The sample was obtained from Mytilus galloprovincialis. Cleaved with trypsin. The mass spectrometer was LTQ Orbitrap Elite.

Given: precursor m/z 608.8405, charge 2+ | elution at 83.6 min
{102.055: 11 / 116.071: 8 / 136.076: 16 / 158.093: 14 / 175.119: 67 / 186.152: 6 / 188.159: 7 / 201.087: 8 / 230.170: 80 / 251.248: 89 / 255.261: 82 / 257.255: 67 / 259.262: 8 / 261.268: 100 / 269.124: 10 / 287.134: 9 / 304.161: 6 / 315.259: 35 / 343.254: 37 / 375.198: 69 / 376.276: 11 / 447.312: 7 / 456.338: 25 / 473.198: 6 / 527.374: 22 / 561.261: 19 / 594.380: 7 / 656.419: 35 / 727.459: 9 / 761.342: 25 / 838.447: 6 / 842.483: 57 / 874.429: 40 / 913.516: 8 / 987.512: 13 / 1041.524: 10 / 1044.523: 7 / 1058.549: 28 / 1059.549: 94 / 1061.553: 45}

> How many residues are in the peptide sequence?
The peptide has 9 residues.

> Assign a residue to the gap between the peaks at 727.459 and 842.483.
Observed 115.024, residue mass 115.027, matched to aspartate (D).

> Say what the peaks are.
175.119,y1
304.161,y2
375.198,y3
561.261,y5
761.342,y7
874.429,y8
343.254,b1
456.338,b2
527.374,b3
656.419,b4
727.459,b5
842.483,b6
913.516,b7
158.093,y1-NH3
287.134,y2-NH3
473.198,y4-NH3
315.259,a1
201.087,internal AE
102.055,immonium E
230.170,whole tag

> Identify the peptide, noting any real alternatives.
1. [TMT6plex]-IIAEADAER, 0.99

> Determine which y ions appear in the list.
y1, y2, y3, y5, y7 and y8.